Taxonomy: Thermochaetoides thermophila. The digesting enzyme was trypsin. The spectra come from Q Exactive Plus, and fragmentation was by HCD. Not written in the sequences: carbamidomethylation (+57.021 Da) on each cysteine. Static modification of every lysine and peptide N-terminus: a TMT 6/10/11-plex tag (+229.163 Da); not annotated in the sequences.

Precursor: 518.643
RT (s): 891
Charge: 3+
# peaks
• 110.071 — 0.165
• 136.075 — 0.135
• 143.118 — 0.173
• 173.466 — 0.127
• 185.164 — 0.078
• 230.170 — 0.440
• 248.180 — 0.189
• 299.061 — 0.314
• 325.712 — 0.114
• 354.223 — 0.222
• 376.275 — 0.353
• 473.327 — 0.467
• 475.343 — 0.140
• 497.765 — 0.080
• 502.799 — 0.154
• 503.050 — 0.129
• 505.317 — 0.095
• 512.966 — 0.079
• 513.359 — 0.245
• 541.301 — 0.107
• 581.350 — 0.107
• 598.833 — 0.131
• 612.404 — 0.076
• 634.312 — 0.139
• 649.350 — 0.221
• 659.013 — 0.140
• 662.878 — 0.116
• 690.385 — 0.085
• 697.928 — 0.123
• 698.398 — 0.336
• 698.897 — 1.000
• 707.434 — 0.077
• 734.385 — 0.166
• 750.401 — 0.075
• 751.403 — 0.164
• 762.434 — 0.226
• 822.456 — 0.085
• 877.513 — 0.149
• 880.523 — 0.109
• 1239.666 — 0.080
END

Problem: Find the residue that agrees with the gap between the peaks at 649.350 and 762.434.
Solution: Delta = 113.084; match: leucine or isoleucine (L/I) (residue mass 113.084).

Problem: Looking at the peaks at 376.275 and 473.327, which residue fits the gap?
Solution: With a residue mass of 97.053, proline (P) matches the gap of 97.052.

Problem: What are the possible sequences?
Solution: YQGALYRPK [99%]

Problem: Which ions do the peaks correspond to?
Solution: 473.327 y2 | 230.170 whole tag | 376.275 y1 | 762.434 b5 | 649.350 b4 | 136.075 imm(Y) | 581.350 y8++ | 541.301 b7++ | 512.966 precursor-NH3+++ | 612.404 y3-NH3

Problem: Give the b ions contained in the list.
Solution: b4, b5 and b7.